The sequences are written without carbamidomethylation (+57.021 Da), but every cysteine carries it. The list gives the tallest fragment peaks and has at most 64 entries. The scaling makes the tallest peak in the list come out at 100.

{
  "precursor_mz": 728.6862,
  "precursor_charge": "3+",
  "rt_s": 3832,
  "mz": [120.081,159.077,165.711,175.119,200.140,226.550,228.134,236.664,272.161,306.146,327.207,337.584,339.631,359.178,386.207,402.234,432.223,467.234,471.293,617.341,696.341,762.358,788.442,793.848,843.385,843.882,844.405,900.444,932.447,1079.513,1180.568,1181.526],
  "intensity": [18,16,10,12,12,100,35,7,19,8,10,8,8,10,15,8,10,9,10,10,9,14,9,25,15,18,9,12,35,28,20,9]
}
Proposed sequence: SALNIVM(+15.99)GAMTFGEEGKEGAR
Estimated probability: 0.70
Not ruled out: SALNIVMGAM(+15.99)TFGEEGKEGAR (confidence 0.30)
The fragments leave the site open.
Source protein: NADP-dependent oxidoreductase domain-containing protein (FOMPIDRAFT_1124669, S8FCD8) | Position in protein: 7-27
Assigned peaks (first sequence):
ion	m/z
imm F	120.081
b2	159.077
y1	175.119
int. LN-CO	200.140
int. LN	228.134
b3	272.161
int. TFG	306.146
b4	386.207
y4	432.223
y6	617.341
y15++	793.848
y16++	843.385
y16++ M+1	843.882
y9	932.447
y10	1079.513
y11	1180.568

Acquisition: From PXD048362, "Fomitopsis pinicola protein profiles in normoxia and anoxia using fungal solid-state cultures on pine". Source species: Fomitopsis pinicola. Proteins were subjected to digestion with trypsin. Analysis was carried out on Orbitrap Exploris 480.